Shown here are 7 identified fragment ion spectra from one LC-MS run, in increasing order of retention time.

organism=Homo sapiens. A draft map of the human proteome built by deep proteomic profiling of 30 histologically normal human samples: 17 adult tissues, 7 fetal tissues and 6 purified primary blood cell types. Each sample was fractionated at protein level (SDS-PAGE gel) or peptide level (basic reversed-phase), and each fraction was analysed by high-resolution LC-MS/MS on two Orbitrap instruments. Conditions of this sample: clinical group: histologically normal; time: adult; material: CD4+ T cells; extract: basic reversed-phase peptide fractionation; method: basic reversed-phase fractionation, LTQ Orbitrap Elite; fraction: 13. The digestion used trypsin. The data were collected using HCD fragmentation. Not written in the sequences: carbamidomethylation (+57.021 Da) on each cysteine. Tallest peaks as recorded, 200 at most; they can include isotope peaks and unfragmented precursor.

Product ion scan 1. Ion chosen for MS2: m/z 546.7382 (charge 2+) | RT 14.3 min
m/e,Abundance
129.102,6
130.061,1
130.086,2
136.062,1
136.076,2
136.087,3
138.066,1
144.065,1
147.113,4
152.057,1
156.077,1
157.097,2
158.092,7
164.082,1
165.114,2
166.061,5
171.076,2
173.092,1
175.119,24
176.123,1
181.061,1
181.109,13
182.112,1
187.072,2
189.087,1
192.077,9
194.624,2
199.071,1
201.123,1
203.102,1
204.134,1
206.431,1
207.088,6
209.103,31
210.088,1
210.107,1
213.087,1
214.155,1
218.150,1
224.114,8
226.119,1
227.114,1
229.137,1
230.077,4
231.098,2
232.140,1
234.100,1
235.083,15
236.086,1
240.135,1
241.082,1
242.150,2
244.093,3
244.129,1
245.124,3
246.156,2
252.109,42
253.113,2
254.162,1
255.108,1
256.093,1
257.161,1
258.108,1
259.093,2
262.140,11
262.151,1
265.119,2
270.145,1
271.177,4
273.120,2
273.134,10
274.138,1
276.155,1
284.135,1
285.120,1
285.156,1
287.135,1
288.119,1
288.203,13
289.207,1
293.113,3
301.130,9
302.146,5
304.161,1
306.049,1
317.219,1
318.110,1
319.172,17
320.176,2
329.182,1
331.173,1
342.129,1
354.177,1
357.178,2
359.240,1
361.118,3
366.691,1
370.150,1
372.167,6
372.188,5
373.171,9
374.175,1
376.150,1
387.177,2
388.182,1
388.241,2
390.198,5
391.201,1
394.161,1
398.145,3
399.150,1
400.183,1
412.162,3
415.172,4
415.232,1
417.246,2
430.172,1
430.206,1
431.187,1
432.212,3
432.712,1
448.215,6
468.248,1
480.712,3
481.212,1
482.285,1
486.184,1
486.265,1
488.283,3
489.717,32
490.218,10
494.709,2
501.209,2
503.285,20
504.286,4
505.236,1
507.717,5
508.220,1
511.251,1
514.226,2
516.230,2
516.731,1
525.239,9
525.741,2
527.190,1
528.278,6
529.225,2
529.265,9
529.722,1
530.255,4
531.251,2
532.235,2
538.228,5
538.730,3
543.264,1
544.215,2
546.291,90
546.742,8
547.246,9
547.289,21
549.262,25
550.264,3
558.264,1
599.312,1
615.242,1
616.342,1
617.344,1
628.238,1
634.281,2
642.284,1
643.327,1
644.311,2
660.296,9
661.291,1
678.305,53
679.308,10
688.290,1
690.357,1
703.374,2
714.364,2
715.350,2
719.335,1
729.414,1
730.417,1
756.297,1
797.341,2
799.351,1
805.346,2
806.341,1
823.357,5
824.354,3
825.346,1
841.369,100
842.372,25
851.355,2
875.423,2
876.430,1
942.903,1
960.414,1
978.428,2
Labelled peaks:
y1 +R	175.119
y2 +S	262.151
y3 +G	319.172
y4 +E	448.215
y5 +T	549.262
y6 +E	678.305
y7 +Y	841.369
y8 +H	978.428
y8++	489.717
b2 +[Carbamyl]-AH	252.109
b3 +Y	415.172
b4 +E	544.215
y1-NH3	158.092
y2-NH3	245.124
y3-NH3	302.146
y4-H2O	430.206
y4-NH3	431.187
y5-H2O	531.251
y5-NH3	532.235
y6-H2O	660.296
y7-H2O	823.357
y8-H2O	960.414
y8-H2O++	480.712
b2-H2O	234.100
b6-H2O	756.297
a2	224.114
a3	387.177
parent-NH3++	538.228
parent++	546.742
int. EG	187.072
int. ET-CO	203.102
int. ET-H2O	213.087
int. ET	231.098
int. YE-CO	265.119
int. HY-CO	273.134
int. TEG	288.119
int. YE	293.113
int. HY	301.130
int. YET-H2O	376.150
int. YET	394.161
int. HYE-H2O	412.162
int. HYE	430.172
imm Y	136.076
y1 isotope	176.123
b2 isotope	253.113
int. HY-CO isotope	274.138
y3 isotope	320.176
a3 isotope	388.182
y8-H2O++ isotope	481.212
y8++ isotope	490.218
parent-NH3++ isotope	538.730
parent++ isotope	547.246
y5 isotope	550.264
y6 isotope	679.308
y7-H2O isotope	824.354
y7 isotope	842.372
Call: [Carbamyl]-AHYETEGSR, very strong, 99%

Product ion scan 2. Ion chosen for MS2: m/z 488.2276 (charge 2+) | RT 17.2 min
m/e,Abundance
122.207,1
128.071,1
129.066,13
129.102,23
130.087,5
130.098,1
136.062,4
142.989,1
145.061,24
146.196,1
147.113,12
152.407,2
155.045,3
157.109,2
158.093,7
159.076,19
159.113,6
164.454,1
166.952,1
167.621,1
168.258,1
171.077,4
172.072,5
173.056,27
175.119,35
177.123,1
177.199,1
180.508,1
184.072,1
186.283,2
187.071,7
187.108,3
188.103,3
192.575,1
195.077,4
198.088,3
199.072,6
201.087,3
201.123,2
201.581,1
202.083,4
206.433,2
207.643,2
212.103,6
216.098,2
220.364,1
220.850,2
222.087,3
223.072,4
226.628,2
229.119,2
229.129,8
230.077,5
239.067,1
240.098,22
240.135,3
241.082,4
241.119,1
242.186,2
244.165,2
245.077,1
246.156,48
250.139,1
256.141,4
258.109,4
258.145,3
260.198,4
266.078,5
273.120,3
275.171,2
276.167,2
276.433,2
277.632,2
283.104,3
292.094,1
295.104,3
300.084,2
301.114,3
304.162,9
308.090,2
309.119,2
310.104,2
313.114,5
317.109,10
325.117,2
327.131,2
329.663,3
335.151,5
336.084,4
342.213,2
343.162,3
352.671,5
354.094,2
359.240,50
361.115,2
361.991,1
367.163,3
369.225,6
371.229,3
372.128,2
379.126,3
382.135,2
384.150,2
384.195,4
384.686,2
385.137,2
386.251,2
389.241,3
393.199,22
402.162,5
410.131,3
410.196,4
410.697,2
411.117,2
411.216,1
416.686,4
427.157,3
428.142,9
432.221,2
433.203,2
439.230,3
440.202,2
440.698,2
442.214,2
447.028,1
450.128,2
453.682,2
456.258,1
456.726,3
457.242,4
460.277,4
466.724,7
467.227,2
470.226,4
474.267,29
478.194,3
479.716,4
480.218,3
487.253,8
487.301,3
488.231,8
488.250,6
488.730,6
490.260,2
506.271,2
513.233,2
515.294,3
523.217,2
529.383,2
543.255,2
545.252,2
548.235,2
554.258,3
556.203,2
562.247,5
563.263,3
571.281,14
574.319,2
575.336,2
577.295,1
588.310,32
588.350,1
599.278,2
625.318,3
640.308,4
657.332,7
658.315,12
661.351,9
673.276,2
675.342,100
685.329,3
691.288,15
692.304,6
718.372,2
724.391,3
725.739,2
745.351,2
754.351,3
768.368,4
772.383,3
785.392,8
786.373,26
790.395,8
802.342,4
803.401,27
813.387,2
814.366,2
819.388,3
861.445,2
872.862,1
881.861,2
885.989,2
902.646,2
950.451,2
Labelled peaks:
y1 +R	175.119
y2 +A	246.156
y3 +I	359.240
y4 +D	474.267
y5 +N	588.310
y6 +S	675.342
y7 +Q	803.401
b1 +[Carbamyl]-E	173.056
b2 +Q	301.114
y1-H2O	157.109
y1-NH3	158.093
y2-NH3	229.129
y3-NH3	342.213
y4-H2O	456.258
y4-NH3	457.242
y5-NH3	571.281
y6-H2O	657.332
y6-NH3	658.315
y6-NH3++	329.663
y7-H2O	785.392
y7-NH3	786.373
y7-H2O++	393.199
b2-H2O	283.104
a1	145.061
a2	273.120
parent-NH3++	479.716
parent++	488.231
int. SN-H2O	184.072
int. QS-CO	188.103
int. QS-H2O	198.088
int. DI-CO	201.123
int. SN	202.083
int. QS	216.098
int. DI	229.119
int. ND	230.077
int. SND	317.109
int. NDI	343.162
parent-NH3++ isotope	480.218
parent++ isotope	488.730
Call: [Carbamyl]-EQSNDIAR, very strong, 99%

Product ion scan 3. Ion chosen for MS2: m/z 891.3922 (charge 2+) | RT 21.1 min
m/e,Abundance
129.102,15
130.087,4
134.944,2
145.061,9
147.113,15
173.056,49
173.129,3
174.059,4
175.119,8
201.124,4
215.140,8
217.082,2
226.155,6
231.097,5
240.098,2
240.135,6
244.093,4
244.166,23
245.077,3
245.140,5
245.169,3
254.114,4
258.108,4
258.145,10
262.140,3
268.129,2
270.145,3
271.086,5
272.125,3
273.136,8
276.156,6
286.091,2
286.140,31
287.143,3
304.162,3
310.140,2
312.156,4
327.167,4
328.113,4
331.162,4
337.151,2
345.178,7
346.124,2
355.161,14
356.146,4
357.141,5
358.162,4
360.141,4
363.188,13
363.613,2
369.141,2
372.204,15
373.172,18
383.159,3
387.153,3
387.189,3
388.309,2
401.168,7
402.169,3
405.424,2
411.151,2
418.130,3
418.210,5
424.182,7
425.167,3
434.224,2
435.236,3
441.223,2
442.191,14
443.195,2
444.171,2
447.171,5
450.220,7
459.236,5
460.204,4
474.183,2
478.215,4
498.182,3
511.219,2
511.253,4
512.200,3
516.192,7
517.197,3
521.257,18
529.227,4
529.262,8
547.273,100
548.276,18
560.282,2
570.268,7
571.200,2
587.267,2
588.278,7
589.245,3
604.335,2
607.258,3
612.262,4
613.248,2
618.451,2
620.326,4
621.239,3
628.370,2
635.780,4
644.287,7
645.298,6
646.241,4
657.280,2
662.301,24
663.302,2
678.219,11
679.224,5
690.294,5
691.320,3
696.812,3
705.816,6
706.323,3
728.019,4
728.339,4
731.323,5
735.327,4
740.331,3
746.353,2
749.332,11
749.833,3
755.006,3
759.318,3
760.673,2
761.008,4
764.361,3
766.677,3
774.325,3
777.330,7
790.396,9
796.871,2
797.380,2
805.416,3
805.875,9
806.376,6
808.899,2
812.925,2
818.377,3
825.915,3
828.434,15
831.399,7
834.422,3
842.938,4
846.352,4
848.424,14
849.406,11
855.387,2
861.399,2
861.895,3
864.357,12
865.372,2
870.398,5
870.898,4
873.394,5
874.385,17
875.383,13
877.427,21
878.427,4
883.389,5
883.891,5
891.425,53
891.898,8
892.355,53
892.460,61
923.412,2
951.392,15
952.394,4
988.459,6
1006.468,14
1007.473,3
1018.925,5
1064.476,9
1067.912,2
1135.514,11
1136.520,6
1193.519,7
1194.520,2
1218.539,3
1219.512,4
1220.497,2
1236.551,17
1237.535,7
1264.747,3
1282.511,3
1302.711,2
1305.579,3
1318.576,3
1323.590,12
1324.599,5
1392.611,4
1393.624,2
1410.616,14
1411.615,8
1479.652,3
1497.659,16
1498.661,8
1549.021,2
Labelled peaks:
y1 +K	147.113
y2 +E	276.156
y3 +S	363.188
y4 +S	450.220
y5 +P	547.273
y6 +D	662.301
y7 +K	790.396
y8 +S	877.427
y9 +E	1006.468
y10 +E	1135.514
y11 +T	1236.551
y12 +S	1323.590
y13 +S	1410.616
y13++	705.816
y14 +S	1497.659
y14++	749.332
y15++ +L	805.875
y1-H2O	129.102
y1-NH3	130.087
y2-H2O	258.145
y3-H2O	345.178
y5-H2O	529.262
y6-H2O	644.287
y9-H2O	988.459
y12-H2O	1305.579
y13-H2O	1392.611
y13-H2O++	696.812
y14-H2O	1479.652
y14-H2O++	740.331
y15-H2O++	796.871
int. PSS-H2O	254.114
int. PSS	272.125
int. EES-H2O	328.113
int. SKD	331.162
int. EES	346.124
int. TEE	360.141
int. DPSS	387.153
int. PSSE	401.168
int. STEE	447.171
int. ESKD	460.204
int. PSSE isotope	402.169
y5 isotope	548.276
y6 isotope	663.302
y13++ isotope	706.323
y14++ isotope	749.833
y15++ isotope	806.376
y8 isotope	878.427
y9 isotope	1007.473
y10 isotope	1136.520
y12 isotope	1324.599
y13-H2O isotope	1393.624
y13 isotope	1411.615
y14 isotope	1498.661
Call: [Acetyl]-ELSSSTEESKDPSSEK, strong, 90%

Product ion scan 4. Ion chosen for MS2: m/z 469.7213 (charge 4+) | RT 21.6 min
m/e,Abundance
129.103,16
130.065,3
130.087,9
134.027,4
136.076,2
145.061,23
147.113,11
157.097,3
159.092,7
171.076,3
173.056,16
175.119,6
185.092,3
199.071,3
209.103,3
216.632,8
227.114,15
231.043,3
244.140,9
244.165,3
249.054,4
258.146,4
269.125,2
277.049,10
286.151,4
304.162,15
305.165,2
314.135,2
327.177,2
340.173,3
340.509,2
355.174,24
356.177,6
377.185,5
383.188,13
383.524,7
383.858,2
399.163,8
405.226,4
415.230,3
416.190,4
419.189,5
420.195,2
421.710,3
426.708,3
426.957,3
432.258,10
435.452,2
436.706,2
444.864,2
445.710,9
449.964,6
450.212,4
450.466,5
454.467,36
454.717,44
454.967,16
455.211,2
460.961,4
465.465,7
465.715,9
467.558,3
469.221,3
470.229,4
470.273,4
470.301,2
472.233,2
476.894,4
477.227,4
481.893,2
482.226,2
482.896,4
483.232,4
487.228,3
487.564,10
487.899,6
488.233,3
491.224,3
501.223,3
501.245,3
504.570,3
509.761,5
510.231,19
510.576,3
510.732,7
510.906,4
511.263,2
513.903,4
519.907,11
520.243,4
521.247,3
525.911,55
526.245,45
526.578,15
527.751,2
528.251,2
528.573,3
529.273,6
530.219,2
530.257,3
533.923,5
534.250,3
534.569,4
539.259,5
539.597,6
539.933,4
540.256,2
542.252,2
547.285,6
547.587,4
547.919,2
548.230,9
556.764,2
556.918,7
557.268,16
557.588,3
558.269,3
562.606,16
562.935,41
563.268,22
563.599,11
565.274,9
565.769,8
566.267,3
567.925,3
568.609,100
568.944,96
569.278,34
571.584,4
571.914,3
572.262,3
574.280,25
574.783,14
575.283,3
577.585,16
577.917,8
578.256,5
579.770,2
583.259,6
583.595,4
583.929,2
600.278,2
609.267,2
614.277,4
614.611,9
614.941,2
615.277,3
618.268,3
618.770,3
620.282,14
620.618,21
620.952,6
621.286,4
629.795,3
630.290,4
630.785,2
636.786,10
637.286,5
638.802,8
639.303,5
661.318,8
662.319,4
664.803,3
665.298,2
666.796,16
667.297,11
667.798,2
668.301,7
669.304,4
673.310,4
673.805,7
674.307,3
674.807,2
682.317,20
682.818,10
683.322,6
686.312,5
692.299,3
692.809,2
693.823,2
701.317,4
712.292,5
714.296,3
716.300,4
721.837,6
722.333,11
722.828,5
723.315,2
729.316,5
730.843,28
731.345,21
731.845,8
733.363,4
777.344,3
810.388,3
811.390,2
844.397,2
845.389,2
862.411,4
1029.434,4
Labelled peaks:
y1 +K	147.113
y3 +RE	432.258
y3++	216.632
y4 +D	547.285
y5 +W	733.363
y6 +E	862.411
y7++ +R	509.761
y7+++	340.173
y8++ +E	574.280
y8+++	383.188
y9++ +E	638.802
y10++ +S	682.317
y10+++	455.211
y11++ +P	730.843
y11+++	487.564
y12+++ +R	539.597
y13+++ +S	568.609
y13++++	426.708
b1 +[Carbamyl]-E	173.056
b3 +SR	416.190
b5 +PS	600.278
b6 +E	729.316
y1-H2O	129.103
y1-NH3	130.087
y2-H2O	258.146
y3-NH3	415.230
y4-H2O	529.273
y4-NH3	530.257
y6-H2O	844.397
y7-NH3++	501.245
y8-H2O++	565.274
y9-H2O++	629.795
y9-NH3++	630.290
y10-H2O++	673.310
y10-NH3++	673.805
y11-H2O++	721.837
y11-NH3++	722.333
b3-NH3	399.163
b6-NH3	712.292
b11-NH3++	714.296
a1	145.061
parent-NH3++++	465.465
int. PS-CO	157.097
int. PS	185.092
int. SR	244.140
int. ER	286.151
int. PSE	314.135
int. REW	472.233
imm W	159.092
y7+++ isotope	340.509
y8+++ isotope	383.524
y8+++ 2nd isotope	383.858
y13++++ isotope	426.957
parent-NH3++++ isotope	465.715
y11+++ isotope	487.899
y11+++ 2nd isotope	488.233
y12+++ isotope	539.933
y13+++ isotope	568.944
y13+++ 2nd isotope	569.278
y8++ isotope	574.783
y8++ 2nd isotope	575.283
y9++ isotope	639.303
y10-NH3++ isotope	674.307
y10-NH3++ 2nd isotope	674.807
y10++ isotope	682.818
y10++ 2nd isotope	683.322
y11-NH3++ isotope	722.828
y11++ isotope	731.345
y11++ 2nd isotope	731.845
Call: [Carbamyl]-ESRPSEEREWDREK, very strong, 99%

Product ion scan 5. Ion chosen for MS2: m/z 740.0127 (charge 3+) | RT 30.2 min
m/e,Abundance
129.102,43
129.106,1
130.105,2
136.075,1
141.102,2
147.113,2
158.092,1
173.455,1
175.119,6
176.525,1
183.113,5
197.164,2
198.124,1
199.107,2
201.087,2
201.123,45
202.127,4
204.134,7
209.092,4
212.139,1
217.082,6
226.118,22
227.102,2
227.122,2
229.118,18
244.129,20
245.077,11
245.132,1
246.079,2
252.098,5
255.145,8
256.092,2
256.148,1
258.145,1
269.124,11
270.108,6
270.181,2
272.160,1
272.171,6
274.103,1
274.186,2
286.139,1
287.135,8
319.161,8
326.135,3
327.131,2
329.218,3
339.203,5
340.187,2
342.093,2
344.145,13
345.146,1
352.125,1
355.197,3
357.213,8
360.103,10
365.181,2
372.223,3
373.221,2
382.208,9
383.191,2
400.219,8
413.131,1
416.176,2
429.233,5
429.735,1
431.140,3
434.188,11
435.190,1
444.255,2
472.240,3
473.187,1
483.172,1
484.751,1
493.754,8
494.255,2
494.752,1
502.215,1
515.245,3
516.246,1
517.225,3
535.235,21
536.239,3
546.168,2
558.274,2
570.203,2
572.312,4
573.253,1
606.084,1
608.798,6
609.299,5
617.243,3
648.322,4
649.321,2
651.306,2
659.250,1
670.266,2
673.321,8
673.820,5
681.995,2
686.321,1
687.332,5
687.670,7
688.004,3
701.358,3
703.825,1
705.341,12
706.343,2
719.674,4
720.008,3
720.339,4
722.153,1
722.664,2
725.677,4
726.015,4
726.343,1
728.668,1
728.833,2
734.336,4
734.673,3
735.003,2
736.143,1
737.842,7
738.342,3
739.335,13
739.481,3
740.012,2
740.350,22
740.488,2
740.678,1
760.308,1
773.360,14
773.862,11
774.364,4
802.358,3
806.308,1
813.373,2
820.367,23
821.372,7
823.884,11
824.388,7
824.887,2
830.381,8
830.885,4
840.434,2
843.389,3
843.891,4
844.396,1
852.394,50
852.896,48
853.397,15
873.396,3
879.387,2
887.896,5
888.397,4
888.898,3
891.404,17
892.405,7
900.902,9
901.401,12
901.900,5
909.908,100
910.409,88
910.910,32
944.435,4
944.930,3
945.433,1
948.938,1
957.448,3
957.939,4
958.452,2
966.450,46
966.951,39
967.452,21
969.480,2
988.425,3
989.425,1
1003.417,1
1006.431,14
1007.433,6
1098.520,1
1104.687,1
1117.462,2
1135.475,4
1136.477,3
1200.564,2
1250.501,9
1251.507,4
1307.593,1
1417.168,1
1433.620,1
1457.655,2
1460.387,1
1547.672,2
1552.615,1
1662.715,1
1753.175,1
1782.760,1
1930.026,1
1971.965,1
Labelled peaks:
y1 +R	175.119
y2 +P	272.171
y3 +T	373.221
y4 +A	444.255
y5 +Q	572.312
y6 +E	701.358
y7++ +R	429.233
y8++ +E	493.754
y9++ +E	558.274
y10++ +T	608.798
y12++ +EE	737.842
y13++ +A	773.360
y14++ +T	823.884
y15++ +G	852.394
y16++ +D	909.908
y17++ +I	966.450
y18+++ +K	687.332
b2 +[Carbamyl]-DK	287.135
b3 +I	400.219
b4 +D	515.245
b6 +GT	673.321
b8 +AE	873.396
b15++	887.896
y1-NH3	158.092
y2-NH3	255.145
y7-NH3	840.434
y8-NH3	969.480
y8-H2O++	484.751
y9-NH3	1098.520
y12-NH3	1457.655
y12-H2O++	728.833
y15-H2O++	843.389
y16-H2O++	900.902
y16-NH3++	901.401
y17-H2O++	957.448
y17-NH3++	957.939
b2-H2O	269.124
b2-NH3	270.108
b3-H2O	382.208
b3-NH3	383.191
a3	372.223
parent-NH3+++	734.336
parent+++	740.012
int. TP	199.107
int. AE	201.087
int. ID-CO	201.123
int. ID	229.118
int. DGT-H2O	256.092
int. DGT	274.103
int. IDG	286.139
int. KID	357.213
int. ID-CO isotope	202.127
y2-NH3 isotope	256.148
y7++ isotope	429.735
y8++ isotope	494.255
y8++ 2nd isotope	494.752
b4 isotope	516.246
y10++ isotope	609.299
y18+++ isotope	687.670
y18+++ 2nd isotope	688.004
parent-NH3+++ isotope	734.673
parent-NH3+++ 2nd isotope	735.003
y12++ isotope	738.342
y13++ isotope	773.862
y13++ 2nd isotope	774.364
y14++ isotope	824.388
y14++ 2nd isotope	824.887
y15-H2O++ isotope	843.891
y15-H2O++ 2nd isotope	844.396
y15++ isotope	852.896
y15++ 2nd isotope	853.397
b15++ isotope	888.397
b15++ 2nd isotope	888.898
y16-NH3++ isotope	901.900
y16++ isotope	910.409
y16++ 2nd isotope	910.910
y17++ isotope	966.951
y17++ 2nd isotope	967.452
Call: [Carbamyl]-DKIDGTAEETEEREQATPR, very strong, 99%

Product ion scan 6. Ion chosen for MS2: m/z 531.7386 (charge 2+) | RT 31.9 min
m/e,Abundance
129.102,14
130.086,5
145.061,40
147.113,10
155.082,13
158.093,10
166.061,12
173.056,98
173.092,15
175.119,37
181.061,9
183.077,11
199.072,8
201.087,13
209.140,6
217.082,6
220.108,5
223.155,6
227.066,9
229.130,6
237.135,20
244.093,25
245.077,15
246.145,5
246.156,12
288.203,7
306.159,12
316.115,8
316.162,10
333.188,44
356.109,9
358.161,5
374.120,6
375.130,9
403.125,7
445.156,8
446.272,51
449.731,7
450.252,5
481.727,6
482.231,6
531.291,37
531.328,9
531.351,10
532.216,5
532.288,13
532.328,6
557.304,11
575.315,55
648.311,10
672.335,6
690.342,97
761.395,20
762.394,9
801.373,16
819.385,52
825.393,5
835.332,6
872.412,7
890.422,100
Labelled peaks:
y1 +R	175.119
y2 +A	246.156
y3 +S	333.188
y4 +L	446.272
y5 +E	575.315
y6 +D	690.342
y7 +E	819.385
y8 +A	890.422
b1 +[Carbamyl]-E	173.056
b2 +A	244.093
y1-NH3	158.093
y2-NH3	229.130
y3-NH3	316.162
y5-H2O	557.304
y6-H2O	672.335
y7-H2O	801.373
y8-H2O	872.412
a1	145.061
int. AE-CO	173.092
int. AE-H2O	183.077
int. AE	201.087
int. ED-CO	217.082
int. ED-H2O	227.066
int. ED	245.077
int. AED	316.115
int. EDE-H2O	356.109
int. DEL	358.161
int. EDE	374.120
int. AEDE	445.156
Call: [Carbamyl]-EAEDELSAR, very strong, 99%

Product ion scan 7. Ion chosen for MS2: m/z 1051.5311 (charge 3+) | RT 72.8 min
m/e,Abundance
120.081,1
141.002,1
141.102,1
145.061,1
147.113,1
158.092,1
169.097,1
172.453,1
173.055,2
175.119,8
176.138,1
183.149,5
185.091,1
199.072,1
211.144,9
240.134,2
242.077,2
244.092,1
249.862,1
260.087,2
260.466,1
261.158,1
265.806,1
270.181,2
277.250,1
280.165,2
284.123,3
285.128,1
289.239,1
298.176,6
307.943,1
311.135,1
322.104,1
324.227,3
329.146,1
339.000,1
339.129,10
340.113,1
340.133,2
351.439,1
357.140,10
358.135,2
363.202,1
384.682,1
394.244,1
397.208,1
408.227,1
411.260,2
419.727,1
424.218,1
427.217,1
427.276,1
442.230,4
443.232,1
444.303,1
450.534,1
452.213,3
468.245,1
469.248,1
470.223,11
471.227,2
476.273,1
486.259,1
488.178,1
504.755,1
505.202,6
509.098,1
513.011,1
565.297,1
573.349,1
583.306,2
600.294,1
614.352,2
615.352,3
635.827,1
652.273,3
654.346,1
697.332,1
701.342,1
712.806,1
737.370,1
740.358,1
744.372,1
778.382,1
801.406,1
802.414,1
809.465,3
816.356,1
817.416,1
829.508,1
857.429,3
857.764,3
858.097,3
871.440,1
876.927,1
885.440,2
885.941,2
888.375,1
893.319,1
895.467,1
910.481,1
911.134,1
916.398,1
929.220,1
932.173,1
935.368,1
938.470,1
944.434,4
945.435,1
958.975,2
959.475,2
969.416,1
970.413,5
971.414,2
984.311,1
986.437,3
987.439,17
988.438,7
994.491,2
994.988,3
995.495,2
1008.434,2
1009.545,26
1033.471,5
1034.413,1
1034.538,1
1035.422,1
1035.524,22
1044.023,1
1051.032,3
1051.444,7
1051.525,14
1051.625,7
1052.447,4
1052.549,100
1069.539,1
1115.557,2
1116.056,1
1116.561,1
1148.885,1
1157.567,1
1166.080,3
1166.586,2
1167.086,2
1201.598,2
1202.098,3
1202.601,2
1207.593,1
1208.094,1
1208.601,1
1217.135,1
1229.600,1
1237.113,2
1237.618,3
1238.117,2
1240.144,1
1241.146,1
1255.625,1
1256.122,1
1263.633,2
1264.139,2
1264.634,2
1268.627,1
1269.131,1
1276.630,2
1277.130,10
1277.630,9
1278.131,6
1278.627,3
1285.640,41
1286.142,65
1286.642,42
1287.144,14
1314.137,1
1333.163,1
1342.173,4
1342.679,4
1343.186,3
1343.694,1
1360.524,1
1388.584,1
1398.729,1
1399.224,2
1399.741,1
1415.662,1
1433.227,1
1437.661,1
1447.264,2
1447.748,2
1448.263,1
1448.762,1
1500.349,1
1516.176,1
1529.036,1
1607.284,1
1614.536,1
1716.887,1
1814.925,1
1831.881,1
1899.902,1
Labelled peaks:
y1 +R	175.119
y3 +LR	444.303
y4 +E	573.349
y15++	885.440
y16++ +F	958.975
y17++ +A	994.491
y19++ +EL	1115.557
y20++ +T	1166.080
y21++ +A	1201.598
y22++ +A	1237.113
y23++ +P	1285.640
y24++ +L	1342.173
y25++ +L	1398.729
y26++ +P	1447.264
b1 +[Carbamyl]-E	173.055
b2 +S	260.087
b3 +P	357.140
b4 +L	470.223
b5 +L	583.306
y1-NH3	158.092
y3-NH3	427.276
y12-NH3	1415.662
y15-NH3++	876.927
y16-NH3	1899.902
y20-NH3++	1157.567
y23-H2O++	1276.630
y23-NH3++	1277.130
b2-H2O	242.077
b3-H2O	339.129
b4-H2O	452.213
b5-H2O	565.297
a1	145.061
a3	329.146
a4	442.230
parent+++	1051.525
int. PA-CO	141.102
int. PA	169.097
int. PL-CO	183.149
int. SP	185.091
int. PL	211.144
int. PAA	240.134
int. SPL-H2O	280.165
int. SPL	298.176
int. PLL	324.227
int. SPLL	411.260
imm F	120.081
b3-H2O isotope	340.133
a4 isotope	443.232
b4 isotope	471.227
y15++ isotope	885.941
y16++ isotope	959.475
y17++ isotope	994.988
y17++ 2nd isotope	995.495
y19++ isotope	1116.056
y19++ 2nd isotope	1116.561
y20++ isotope	1166.586
y20++ 2nd isotope	1167.086
y21++ isotope	1202.098
y21++ 2nd isotope	1202.601
y22++ isotope	1237.618
y22++ 2nd isotope	1238.117
y23-NH3++ isotope	1277.630
y23-NH3++ 2nd isotope	1278.131
y23-NH3++ 3rd isotope	1278.627
y23++ isotope	1286.142
y23++ 2nd isotope	1286.642
y23++ 3rd isotope	1287.144
y24++ isotope	1342.679
y24++ 2nd isotope	1343.186
y24++ 3rd isotope	1343.694
y25++ isotope	1399.224
Call: [Carbamyl]-ESPLLPAATELAFHTVNCSALNAEELRR, very strong, 99%